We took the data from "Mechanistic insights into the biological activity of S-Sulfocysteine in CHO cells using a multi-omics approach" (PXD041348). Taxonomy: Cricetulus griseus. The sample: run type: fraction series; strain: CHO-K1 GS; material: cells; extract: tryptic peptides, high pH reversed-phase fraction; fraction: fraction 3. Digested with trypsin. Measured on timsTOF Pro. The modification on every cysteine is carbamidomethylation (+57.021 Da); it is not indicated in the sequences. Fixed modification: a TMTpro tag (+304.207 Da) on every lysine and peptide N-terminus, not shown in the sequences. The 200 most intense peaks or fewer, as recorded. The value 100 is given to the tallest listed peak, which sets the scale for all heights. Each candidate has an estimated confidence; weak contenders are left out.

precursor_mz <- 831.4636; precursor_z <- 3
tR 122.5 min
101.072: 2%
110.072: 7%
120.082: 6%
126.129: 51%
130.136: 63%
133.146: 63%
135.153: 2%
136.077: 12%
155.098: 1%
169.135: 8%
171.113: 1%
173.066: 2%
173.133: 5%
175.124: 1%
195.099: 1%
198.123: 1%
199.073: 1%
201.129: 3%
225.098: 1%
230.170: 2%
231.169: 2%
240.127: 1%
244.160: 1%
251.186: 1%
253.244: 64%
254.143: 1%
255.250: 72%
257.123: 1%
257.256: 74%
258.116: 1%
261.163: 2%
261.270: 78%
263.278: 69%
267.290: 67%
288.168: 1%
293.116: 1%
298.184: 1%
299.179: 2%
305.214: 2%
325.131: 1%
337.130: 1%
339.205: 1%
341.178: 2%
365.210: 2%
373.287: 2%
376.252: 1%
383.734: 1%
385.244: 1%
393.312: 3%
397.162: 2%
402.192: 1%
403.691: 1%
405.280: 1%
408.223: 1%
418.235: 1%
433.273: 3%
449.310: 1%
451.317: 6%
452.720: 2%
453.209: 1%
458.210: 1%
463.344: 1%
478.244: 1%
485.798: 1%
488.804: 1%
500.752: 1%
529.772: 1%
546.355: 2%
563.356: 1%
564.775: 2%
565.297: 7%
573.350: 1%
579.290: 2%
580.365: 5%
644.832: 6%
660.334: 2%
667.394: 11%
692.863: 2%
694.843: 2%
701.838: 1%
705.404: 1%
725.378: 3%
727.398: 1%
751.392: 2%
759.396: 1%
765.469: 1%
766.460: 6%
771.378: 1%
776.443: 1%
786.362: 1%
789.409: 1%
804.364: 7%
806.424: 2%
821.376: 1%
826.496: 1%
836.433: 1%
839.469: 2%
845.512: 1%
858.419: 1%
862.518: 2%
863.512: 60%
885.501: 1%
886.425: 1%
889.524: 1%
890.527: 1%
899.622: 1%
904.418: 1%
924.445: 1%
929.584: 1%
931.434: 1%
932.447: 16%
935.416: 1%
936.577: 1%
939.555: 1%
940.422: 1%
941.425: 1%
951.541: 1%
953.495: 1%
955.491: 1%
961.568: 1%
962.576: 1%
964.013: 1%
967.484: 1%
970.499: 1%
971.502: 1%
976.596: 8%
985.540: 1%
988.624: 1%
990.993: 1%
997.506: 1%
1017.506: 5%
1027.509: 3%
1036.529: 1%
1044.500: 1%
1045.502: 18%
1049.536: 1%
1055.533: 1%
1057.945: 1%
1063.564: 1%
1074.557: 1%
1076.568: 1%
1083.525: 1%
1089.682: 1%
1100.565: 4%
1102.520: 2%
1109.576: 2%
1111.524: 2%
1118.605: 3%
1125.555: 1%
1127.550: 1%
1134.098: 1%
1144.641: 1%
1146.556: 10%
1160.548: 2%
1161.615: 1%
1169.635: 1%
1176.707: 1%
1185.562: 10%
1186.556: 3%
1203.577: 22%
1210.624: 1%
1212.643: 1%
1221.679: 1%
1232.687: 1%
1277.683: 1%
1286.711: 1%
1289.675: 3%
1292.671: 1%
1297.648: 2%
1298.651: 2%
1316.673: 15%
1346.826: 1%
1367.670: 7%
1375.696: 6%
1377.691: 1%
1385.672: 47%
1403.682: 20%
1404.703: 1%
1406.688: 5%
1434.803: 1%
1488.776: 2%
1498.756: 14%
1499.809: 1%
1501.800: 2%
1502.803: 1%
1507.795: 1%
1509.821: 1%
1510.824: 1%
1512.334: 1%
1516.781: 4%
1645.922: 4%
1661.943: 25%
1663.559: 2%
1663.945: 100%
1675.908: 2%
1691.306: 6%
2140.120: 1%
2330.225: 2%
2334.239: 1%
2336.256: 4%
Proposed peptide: CHSDQLTGLSLLPVSEK [0.99]
Modifications: only the fixed ones
Chemical formula: C96[13C]14H184N24[15N]4O34S
Neutral mass: 2491.369 Da
Order not fixed by the main ion series: C1-D4, Q5-L6
Labelled peaks: 451.317 [y1]; 580.365 [y2]; 667.394 [y3]; 766.460 [y4]; 383.734 [y4^2+]; 863.512 [y5]; 976.596 [y6]; 488.804 [y6^2+]; 1089.682 [y7]; 1176.707 [y8]; 1346.826 [y10]; 804.364 [b4]; 1045.502 [b6]; 1146.556 [b7]; 1203.577 [b8]; 1316.673 [b9]; 1403.682 [b10]; 1516.781 [b11]; 845.512 [y5-H2O]; 786.362 [b4-H2O]; 458.210 [b5-NH3^2+]; 1027.509 [b6-H2O]; 564.775 [b7-H2O^2+]; 1185.562 [b8-H2O]; 1298.651 [b9-H2O]; 1385.672 [b10-H2O]; 1498.756 [b11-H2O]; 806.424 [b12-H2O^2+]; 1017.506 [a6]; 1375.696 [a10]; 1488.776 [a11]; 385.244 [LTGL internal]; 101.072 [imm. Q]; 110.072 [imm. H]; 305.214 [cleaved tag]; 126.129 [reporter]; 130.136 [reporter]; 133.146 [reporter]; 135.153 [reporter]; 1186.556 [b8-H2O isotope]